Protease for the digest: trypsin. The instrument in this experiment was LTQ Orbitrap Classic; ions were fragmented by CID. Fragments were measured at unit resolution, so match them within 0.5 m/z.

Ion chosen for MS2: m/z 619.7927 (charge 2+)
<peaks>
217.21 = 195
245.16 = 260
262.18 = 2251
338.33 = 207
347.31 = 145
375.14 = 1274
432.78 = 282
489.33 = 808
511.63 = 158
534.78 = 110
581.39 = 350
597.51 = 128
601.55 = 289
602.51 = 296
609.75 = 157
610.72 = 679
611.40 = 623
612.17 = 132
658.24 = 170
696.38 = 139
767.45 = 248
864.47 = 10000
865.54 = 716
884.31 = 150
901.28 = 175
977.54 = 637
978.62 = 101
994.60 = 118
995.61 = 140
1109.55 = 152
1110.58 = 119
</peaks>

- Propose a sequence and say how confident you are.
  FNIPADNEYR
Confidence in the match: 0.99
Other possibilities: n/a

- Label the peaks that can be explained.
  338.33 y2, 581.39 y4, 767.45 y6, 864.47 y7, 432.78 y7++, 977.54 y8, 489.33 y8++, 262.18 b2, 375.14 b3, 245.16 b2-NH3, 347.31 a3, 610.72 prec-H2O++, 865.54 y7 iso1, 978.62 y8 iso1

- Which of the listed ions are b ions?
  b2 and b3.

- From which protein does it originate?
  beta-fructofuranosidase (BatF92_31140, A0A3E5HDL4), residues 463 to 472; number of other genes with the same peptide: 10.